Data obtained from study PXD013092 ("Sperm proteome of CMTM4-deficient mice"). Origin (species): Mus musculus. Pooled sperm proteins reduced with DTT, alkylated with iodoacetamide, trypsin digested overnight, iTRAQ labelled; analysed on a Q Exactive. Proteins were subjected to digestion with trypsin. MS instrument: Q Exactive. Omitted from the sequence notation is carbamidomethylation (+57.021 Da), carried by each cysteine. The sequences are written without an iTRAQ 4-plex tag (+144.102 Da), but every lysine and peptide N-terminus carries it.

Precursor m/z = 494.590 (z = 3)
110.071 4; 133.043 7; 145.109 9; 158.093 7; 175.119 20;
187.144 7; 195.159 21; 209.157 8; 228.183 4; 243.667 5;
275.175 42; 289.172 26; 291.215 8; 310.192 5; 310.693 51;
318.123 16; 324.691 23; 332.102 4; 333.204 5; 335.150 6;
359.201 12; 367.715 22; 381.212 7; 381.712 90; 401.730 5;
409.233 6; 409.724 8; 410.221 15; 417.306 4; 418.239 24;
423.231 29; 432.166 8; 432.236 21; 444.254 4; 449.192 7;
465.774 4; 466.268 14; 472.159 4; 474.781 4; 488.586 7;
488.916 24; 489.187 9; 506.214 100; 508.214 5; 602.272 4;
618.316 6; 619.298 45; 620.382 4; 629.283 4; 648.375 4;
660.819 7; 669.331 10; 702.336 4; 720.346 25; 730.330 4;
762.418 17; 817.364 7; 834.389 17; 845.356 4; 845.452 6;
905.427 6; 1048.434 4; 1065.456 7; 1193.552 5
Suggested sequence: KCANTLGNCR (99%)
Chemical formula: C53[13C]6H104N20[15N]2O18S2
Monoisotopic mass: 1480.7482 Da
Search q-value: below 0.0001
Measured neutral mass: 1480.748 Da
Order not shown by the fragments: none
Peak annotations: 133.043 = immonium C(cam) | 145.109 = whole tag | 158.093 = y1-NH3 | 175.119 = y1 | 209.157 = b1^2 | 289.172 = b2^2 | 318.123 = y2-NH3 | 324.691 = b3^2 | 332.102 = internal GNC | 335.150 = y2 | 381.712 = b4^2 | 417.306 = b1 | 423.231 = b5-H2O^2 | 432.166 = y3-NH3 | 432.236 = b5^2 | 449.192 = y3 | 488.586 = precursor-H2O^3 | 488.916 = precursor-NH3^3 | 489.187 = y4-NH3 | 506.214 = y4 | 602.272 = y5-NH3 | 619.298 = y5 | 620.382 = a3 | 648.375 = b3 | 702.336 = y6-H2O | 720.346 = y6 | 762.418 = b4 | 817.364 = y7-NH3 | 834.389 = y7 | 845.452 = b5-H2O | 905.427 = y8 | 1048.434 = y9-NH3 | 1065.456 = y9